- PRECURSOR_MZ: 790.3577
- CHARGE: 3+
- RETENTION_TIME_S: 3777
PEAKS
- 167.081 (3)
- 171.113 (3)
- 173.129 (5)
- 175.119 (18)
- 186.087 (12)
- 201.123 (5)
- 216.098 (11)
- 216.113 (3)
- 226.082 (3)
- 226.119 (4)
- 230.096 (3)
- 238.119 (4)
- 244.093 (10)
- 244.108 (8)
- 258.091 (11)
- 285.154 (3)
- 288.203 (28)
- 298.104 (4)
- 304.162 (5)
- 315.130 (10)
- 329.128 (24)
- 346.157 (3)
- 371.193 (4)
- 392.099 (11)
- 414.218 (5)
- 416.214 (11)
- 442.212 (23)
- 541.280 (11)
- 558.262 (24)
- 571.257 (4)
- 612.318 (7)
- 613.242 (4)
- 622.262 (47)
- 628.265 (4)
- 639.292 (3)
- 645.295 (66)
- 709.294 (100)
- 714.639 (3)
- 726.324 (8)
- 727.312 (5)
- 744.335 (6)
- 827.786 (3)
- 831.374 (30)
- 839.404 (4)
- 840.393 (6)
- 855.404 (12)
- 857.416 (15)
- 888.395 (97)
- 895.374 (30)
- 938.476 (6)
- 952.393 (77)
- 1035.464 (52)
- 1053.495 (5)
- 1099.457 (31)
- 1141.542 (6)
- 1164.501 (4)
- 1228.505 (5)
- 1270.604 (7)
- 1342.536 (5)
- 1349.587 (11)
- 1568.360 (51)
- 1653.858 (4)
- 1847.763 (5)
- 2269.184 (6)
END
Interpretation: LSNTPC(cam)ALVANEFGWSGNM(ox)ER - firm, 99%
Modifications: carbamidomethylation on C6 and oxidation on M19; Calculated mass: 2368.0576 Da; Matched intensity: 76%; Bonds covered: 13 of 20; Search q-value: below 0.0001; Measured neutral mass: 2368.051 Da
Peak annotations: a2 (173.129) | y1 (175.119) | b2 (201.123) | internal VAN (285.154) | y2 (304.162) | internal ANE (315.130) | internal PC(cam)A (329.128) | b4 (416.214) | internal PC(cam)AL (442.212) | internal PC(cam)ALV (541.280) | y5-CH4SO (558.262) | internal PC(cam)ALVA (612.318) | y5 (622.262) | y6-CH4SO (645.295) | y6 (709.294) | b7-H2O (726.324) | b7-NH3 (727.312) | b7 (744.335) | y7-CH4SO (831.374) | b8-H2O (839.404) | b8-NH3 (840.393) | b8 (857.416) | y8-CH4SO (888.395) | y7 (895.374) | b9-H2O (938.476) | y8 (952.393) | y9-CH4SO (1035.464) | y9 (1099.457) | y10-CH4SO (1164.501) | y10 (1228.505) | b12 (1270.604) | y11 (1342.536) | y12-CH4SO (1349.587)

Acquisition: Sample species: Schistosoma mansoni. Sample details: material: esophageal fragment; time: adult, 45 days after mouse infection. Proteins were digested with trypsin.